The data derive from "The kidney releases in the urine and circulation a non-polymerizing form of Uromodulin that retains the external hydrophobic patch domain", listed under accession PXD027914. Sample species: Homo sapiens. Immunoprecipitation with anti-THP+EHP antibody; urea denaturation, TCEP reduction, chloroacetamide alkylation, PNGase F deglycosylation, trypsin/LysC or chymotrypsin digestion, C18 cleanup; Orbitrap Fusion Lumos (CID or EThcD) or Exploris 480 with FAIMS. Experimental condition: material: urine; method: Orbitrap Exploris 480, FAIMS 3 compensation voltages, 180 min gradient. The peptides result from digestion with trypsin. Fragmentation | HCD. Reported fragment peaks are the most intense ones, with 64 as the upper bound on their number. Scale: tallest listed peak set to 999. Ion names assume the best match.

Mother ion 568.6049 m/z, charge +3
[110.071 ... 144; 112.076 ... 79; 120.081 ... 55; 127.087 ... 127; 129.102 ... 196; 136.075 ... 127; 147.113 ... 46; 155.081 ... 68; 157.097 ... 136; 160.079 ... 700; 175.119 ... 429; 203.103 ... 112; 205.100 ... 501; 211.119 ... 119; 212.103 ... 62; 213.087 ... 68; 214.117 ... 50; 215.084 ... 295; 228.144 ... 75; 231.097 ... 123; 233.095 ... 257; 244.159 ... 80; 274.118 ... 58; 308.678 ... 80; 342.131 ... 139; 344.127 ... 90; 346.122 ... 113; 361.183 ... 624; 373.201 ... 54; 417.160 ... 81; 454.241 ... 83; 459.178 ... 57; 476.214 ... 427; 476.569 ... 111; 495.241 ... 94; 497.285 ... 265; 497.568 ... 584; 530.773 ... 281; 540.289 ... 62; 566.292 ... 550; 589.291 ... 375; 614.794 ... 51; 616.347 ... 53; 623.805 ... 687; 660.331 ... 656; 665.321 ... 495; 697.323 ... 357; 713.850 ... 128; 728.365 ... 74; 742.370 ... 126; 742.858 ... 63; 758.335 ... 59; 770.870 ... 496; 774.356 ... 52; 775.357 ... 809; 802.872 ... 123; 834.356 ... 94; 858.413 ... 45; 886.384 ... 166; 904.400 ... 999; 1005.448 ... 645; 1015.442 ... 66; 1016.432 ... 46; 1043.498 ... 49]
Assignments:
y1+ +R: 175.119
y4++ +GVR: 244.159
y5+ +E: 616.347
y5++: 308.678
y6++ +E: 373.201
y9++ +SVE: 530.773
y10++ +A: 566.292
y11++ +D: 623.805
y12++ +M(+15.99): 697.323
y13+++ +P: 497.568
y14++ +G: 774.356
y15++ +G: 802.872
b2+ +VG: 157.097
b3+ +G: 214.117
y6-NH3+: 728.365
y11-H2O++: 614.794
y12-CH4SO++: 665.321
y15-CH4SO++: 770.870
a2+: 129.102
int(GGP): 212.103
Rank 1: VGGPM(+15.99)DASVEEEGVRR
Reliability: confident, 99%
Intensity explained: 34%
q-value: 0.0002
Organism: Homo sapiens
Measured neutral mass: 1702.793 Da